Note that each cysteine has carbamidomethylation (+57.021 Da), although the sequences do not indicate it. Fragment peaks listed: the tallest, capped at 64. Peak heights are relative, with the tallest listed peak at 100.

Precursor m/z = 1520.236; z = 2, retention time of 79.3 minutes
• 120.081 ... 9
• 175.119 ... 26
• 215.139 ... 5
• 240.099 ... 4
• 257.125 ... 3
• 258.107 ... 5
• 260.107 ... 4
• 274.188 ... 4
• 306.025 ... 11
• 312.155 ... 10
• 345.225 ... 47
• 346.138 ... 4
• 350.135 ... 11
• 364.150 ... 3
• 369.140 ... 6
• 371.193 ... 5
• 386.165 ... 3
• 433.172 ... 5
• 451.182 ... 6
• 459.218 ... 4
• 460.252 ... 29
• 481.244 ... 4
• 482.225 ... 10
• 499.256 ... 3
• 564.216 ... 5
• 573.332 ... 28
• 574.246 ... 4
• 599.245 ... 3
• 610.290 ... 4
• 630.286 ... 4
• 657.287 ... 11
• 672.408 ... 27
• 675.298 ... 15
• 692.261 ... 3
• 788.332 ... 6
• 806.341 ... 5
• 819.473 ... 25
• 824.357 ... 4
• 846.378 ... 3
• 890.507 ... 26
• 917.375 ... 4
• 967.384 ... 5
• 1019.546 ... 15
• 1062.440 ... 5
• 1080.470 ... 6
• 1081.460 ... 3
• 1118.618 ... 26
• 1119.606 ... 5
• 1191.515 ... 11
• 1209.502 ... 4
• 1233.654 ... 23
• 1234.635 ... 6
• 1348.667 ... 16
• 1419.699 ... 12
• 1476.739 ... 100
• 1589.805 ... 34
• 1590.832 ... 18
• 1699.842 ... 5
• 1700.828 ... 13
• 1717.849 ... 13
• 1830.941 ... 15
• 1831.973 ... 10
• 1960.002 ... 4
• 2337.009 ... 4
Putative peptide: EISFDTMQQELQIGADDVEAFVIDAVR (firm)
Modified residues: none | Matched intensity: 82% | Cleavages seen: 19 of 26 | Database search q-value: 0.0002 | Source protein: Eukaryotic translation initiation factor 3 subunit M (EIF3M, Q7L2H7) | Position in protein: 291-317 | Species: Homo sapiens | Measured neutral mass: 3038.457 Da | Residues the ladder does not order: E1-M7
Fragment assignments: 1476.74 = y(14), 345.23 = y(3), 1589.81 = y(15), 460.25 = y(4), 573.33 = y(5), 672.41 = y(6), 1118.62 = y(10), 175.12 = y(1), 890.51 = y(8), 819.47 = y(7), 1233.65 = y(11), 1348.67 = y(12), 675.30 = b(6)-H2O, 1019.55 = y(9), 1830.94 = y(17), 1717.85 = y(16), 1700.83 = y(16)-NH3, 1419.70 = y(13), 1191.52 = b(10)-H2O, 350.14 = internal SFD, 312.16 = b(3)-H2O, 120.08 = imm(F), 451.18 = internal SFDT, 1080.47 = b(9), 215.14 = a(2), 1062.44 = b(9)-H2O, 371.19 = internal QEL, 1699.84 = y(16)-H2O, 806.34 = b(7)-H2O, 258.11 = internal QE, 1209.50 = b(10), 824.36 = b(7), 459.22 = b(4)-H2O, 274.19 = y(2), 260.11 = internal MQ, 1960.00 = y(18), 574.25 = b(5)-H2O, 240.10 = internal QE-H2O, 346.14 = internal FDT-H2O, 386.17 = internal QQE, 257.13 = internal QQ, 364.15 = internal FDT

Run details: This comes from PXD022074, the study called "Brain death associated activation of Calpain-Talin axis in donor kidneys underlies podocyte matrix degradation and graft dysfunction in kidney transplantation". Sampled organism(s): Homo sapiens. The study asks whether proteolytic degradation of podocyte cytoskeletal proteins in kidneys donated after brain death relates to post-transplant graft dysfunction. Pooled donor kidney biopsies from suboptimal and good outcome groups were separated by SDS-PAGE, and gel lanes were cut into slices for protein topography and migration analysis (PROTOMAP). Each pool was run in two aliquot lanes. Recorded for this sample: run type: fraction series; material: kidney cortex biopsy, pooled; fraction: gel slice 16. The enzyme used for digestion was trypsin. MS used: Q Exactive HF.